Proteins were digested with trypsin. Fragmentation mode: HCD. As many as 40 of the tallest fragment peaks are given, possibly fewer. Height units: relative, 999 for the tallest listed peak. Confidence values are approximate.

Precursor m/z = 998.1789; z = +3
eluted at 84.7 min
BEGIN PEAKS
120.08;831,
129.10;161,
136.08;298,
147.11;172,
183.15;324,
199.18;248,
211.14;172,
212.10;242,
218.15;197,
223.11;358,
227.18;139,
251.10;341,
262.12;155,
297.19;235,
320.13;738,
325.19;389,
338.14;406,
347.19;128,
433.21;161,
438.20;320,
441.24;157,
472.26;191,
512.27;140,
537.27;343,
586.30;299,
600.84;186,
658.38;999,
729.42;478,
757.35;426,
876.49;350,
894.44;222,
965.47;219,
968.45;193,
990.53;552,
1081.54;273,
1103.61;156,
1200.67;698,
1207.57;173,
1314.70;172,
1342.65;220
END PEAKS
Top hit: SYSLPPNEVGYPGGIFNPLNFAPTLEAK (fairly confident, 90%)
Molecular formula: C140H206N32O41; Calculated mass: 2991.5018 Da; Matched intensity: 83%; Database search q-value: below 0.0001; Measured neutral mass: 2991.515 Da
Fragment assignments: 120.08 Imm-F | 129.10 y1-H2O | 136.08 Imm-Y | 147.11 y1 | 183.15 internal LP-CO | 211.14 internal LP | 212.10 internal PN | 218.15 y2 | 223.11 a2 | 251.10 b2 | 262.12 internal FN | 320.13 b3-H2O | 325.19 internal NPL | 338.14 b3 | 347.19 y3 | 433.21 b4-H2O | 438.20 internal PPNE | 441.24 internal PTLE | 472.26 internal IFNP | 512.27 internal PTLEA | 537.27 internal PPNEV | 586.30 internal PGGIFN | 600.84 y11^2+ | 658.38 y6 | 729.42 y7 | 876.49 y8 | 990.53 y9 | 1103.61 y10 | 1200.67 y11 | 1207.57 b11 | 1314.70 y12